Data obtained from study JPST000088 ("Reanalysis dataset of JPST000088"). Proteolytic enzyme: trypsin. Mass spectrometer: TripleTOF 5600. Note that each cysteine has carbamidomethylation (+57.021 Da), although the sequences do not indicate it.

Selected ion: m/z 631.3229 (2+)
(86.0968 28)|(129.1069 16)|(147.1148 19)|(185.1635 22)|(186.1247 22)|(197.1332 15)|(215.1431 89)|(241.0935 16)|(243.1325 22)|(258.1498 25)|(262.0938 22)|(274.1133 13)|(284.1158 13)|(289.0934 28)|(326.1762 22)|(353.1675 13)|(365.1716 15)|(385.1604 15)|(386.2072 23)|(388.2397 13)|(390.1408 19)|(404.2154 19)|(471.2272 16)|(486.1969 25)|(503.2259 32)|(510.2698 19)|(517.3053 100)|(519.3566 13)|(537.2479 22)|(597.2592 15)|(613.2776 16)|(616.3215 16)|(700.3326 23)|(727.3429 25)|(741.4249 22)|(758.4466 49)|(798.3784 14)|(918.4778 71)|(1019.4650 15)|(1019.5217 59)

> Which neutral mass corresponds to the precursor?
1260.631 Da, from (m/z − 1.00728) × 2.

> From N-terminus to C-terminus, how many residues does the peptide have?
10 residues long.

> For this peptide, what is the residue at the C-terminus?
K = lysine.

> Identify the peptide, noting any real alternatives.
1) ELTCQILEQK [0.99]

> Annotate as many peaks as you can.
147.1148 = y1 | 404.2154 = y3 | 517.3053 = y4 | 758.4466 = y6 | 918.4778 = y7 | 1019.5217 = y8 | 510.2698 = y8++ | 243.1325 = b2 | 258.1498 = y2-NH3 | 386.2072 = y3-H2O | 741.4249 = y6-NH3 | 326.1762 = b3-H2O | 486.1969 = b4-H2O | 727.3429 = b6-H2O | 215.1431 = a2 | 86.0968 = immonium L/I

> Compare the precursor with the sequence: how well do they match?
theoretical_mz=631.3265; error=-5.7 ppm.

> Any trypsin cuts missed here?
No, none.

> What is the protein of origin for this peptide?
Golgin subfamily A member 4 (GOLGA4, Q13439), residues 1846 to 1855.

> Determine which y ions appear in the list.
y1, y3, y4, y6, y7 and y8.